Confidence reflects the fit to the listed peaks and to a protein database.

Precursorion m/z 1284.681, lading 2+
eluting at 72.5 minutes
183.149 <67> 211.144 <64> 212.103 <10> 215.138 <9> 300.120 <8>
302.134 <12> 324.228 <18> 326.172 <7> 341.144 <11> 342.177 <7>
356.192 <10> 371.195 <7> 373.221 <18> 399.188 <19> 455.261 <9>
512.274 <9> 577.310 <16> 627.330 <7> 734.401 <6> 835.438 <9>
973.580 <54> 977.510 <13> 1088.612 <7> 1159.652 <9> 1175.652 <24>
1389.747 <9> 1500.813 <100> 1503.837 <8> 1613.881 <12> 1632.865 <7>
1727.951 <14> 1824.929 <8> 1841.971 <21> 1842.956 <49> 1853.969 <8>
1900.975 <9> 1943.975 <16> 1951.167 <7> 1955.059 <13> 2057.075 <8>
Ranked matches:
* SDVPIITPNELTEADGLLLGFPTR	90%
Modifications: none
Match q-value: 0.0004
Precursor neutral mass: 2567.347 Da
Residues the ladder does not order: S1-V3, P8-L11, T12-E13, G16-L19, G20-F21, P22-R24
Matched peaks:
- 302.134: b3
- 324.228: internal PII
- 341.144: internal PNE
- 356.192: y3-NH3
- 371.195: a4
- 373.221: y3
- 399.188: b4
- 512.274: b5
- 577.310: y5
- 973.580: y9
- 1088.612: y10
- 1159.652: y11
- 1389.747: y13
- 1613.881: y15-H2O
- 1824.929: y17-H2O
- 1842.956: y17
- 1943.975: y18
- 2057.075: y19

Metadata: Proteins were cut into peptides with trypsin. The method of fragmentation was HCD.